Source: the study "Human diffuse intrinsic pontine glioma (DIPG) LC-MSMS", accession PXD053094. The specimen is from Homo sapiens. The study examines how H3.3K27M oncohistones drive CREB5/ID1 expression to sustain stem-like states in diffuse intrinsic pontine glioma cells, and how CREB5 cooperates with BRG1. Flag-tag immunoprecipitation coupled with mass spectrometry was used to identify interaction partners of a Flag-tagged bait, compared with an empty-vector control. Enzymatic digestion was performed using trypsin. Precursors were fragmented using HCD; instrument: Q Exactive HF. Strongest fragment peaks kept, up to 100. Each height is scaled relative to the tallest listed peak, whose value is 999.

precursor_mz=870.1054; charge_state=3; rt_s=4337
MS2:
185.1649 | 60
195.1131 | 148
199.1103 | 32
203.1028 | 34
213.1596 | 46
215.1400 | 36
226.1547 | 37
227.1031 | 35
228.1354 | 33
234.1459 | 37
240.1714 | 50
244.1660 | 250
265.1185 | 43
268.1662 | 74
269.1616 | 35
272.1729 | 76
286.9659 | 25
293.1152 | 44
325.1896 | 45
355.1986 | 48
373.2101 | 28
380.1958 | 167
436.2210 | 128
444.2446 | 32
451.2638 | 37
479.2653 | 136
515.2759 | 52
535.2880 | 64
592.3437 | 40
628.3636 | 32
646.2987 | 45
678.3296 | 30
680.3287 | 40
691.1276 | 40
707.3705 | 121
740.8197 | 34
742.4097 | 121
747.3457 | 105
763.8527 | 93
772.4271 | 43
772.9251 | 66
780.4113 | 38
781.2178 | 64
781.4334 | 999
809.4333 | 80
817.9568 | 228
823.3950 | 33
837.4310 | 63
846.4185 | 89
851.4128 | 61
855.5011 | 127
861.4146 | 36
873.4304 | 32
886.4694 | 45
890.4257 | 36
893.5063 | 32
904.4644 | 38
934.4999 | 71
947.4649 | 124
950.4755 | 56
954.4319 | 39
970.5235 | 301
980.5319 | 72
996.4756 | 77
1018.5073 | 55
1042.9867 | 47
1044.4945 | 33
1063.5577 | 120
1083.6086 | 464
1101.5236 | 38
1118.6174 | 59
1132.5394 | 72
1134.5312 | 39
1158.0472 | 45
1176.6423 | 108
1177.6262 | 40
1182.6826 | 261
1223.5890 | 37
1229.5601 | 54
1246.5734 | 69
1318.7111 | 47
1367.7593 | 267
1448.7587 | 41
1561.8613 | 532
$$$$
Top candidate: IVGAPM[+15.9949]HDLLLWNNATVTTC[+71.0371]HSK
Match confidence: 35%
Other contenders: nothing close
Peak assignments: [(947.46, "y8"), (1063.56, "b10"), (1176.64, "b11"), (747.35, "y6"), (846.42, "y7"), (1132.54, "y10"), (1246.57, "y11"), (185.16, "a2"), (950.48, "b9"), (1018.51, "y9"), (1229.56, "y11-NH3"), (213.16, "b2"), (886.47, "y15^2+"), (646.30, "y5"), (1134.53, "y19^2+"), (234.15, "y2"), (873.43, "b16-NH3^2+")]